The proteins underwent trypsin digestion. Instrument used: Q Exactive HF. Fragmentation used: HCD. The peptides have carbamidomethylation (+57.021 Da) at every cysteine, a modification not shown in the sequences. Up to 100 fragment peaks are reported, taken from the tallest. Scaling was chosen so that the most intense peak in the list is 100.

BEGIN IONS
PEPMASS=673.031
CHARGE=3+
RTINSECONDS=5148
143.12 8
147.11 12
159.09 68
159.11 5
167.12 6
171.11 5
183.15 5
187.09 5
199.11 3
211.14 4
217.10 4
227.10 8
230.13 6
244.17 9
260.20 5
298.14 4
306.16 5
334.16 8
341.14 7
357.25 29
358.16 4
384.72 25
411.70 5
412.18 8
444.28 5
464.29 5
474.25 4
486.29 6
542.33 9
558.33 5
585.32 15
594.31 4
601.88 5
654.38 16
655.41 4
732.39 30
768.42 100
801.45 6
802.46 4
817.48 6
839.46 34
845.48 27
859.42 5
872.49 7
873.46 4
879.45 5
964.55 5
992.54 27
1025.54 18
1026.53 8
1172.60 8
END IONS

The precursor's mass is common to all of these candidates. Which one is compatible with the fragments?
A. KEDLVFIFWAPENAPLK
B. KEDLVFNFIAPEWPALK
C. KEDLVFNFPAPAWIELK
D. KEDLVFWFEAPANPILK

The answer is KEDLVFIFWAPENAPLK, option A. Looking at matched b and y ions, we get 15 for A, 6 for B, 6 for C and 7 for D.

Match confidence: firm, 99%
Assigned peaks: 147.11 [y1+] | 159.09 [imm W] | 183.15 [int PL-CO] | 187.09 [b3++] | 199.11 [int PE-CO] | 211.14 [int PL] | 227.10 [int PE] | 260.20 [y2+] | 306.16 [int FW-CO] | 334.16 [int FW] | 341.14 [int PEN] | 357.25 [y3+] | 358.16 [int EDL] | 384.72 [y7++] | 412.18 [int APEN] | 542.33 [y5+] | 585.32 [b5+] | 732.39 [b6+] | 768.42 [y7+] | 839.46 [y8+] | 845.48 [b7+] | 879.45 [b15++] | 964.55 [a8+] | 992.54 [b8+] | 1025.54 [y9+] | 1172.60 [y10+]